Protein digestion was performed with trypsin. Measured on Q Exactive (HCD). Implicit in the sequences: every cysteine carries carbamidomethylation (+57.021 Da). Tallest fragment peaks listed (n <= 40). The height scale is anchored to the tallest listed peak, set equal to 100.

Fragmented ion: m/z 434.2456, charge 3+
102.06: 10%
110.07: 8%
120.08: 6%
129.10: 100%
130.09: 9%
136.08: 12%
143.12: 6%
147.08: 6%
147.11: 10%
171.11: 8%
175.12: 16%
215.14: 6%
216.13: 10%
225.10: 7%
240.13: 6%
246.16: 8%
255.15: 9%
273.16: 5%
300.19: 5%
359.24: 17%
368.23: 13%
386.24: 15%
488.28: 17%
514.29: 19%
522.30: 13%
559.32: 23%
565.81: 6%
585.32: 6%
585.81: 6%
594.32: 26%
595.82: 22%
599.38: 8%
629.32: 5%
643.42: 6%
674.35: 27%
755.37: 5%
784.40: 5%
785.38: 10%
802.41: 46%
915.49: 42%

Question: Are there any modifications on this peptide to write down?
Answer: No.

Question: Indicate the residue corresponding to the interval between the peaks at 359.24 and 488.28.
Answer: The two peaks differ by 129.04; this matches glutamate (E), residue mass 129.04.

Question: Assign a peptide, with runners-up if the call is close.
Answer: IGSKLQDAEIAR
Match probability: 0.99
Alternative assignments: none found

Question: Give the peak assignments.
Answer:
802.41 → y7
915.49 → y8
674.35 → y6
594.32 → y11++
559.32 → y5
488.28 → y4
359.24 → y3
175.12 → y1
386.24 → b4
522.30 → y9++
368.23 → b4-H2O
102.06 → imm E
216.13 → internal SK
785.38 → y7-NH3
255.15 → internal GSK-H2O
246.16 → y2
171.11 → b2
585.81 → y11-NH3++
143.12 → a2
565.81 → y10++
585.32 → y11-H2O++
240.13 → b3-H2O
784.40 → y7-H2O
273.16 → internal GSK